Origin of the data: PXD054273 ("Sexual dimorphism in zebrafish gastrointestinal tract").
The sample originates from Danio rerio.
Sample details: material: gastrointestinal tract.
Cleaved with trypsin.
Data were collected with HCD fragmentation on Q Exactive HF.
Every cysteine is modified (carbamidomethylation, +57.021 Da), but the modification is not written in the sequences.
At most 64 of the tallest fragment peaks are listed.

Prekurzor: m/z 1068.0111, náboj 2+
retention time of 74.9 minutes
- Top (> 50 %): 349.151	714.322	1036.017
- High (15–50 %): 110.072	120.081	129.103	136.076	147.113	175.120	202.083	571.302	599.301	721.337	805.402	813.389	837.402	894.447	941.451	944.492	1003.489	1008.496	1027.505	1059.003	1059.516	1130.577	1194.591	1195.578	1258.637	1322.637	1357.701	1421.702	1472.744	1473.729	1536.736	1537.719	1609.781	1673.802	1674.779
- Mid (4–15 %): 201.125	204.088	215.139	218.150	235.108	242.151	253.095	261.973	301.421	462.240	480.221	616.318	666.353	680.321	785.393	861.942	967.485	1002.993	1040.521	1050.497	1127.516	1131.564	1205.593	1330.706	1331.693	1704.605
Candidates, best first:
1. SNFLHDVQWNTLTM(ox)WAR [high]
Modifications: oxidation on M14
Elemental formula: C96H139N27O27S
Precursor error: +1.0 ppm
Source protein: Lysosomal alpha-glucosidase isoform X1 (gaa2, A0A8M3AXU8)
Ion assignments:
1036.02 → prec-CH4SO++
714.32 → b6
349.15 → b3
1322.64 → y10
1472.74 → y12-CH4SO
120.08 → imm F
202.08 → b2
813.39 → b7
837.40 → y13++
1194.59 → y9
1536.74 → y12
110.07 → imm H
1059.52 → prec-NH3++
1258.64 → y10-CH4SO
941.45 → b8
1130.58 → y9-CH4SO
1008.50 → y8
175.12 → y1
1673.80 → y13
1421.70 → y11
805.40 → y13-CH4SO++
599.30 → b5
1357.70 → y11-CH4SO
1059.00 → prec-H2O++
571.30 → a5
894.45 → y7
253.10 → HD internal
1127.52 → b9
462.24 → b4
680.32 → y5
616.32 → y5-CH4SO
480.22 → HDVQ internal
215.14 → TL internal
967.49 → y15++
785.39 → a7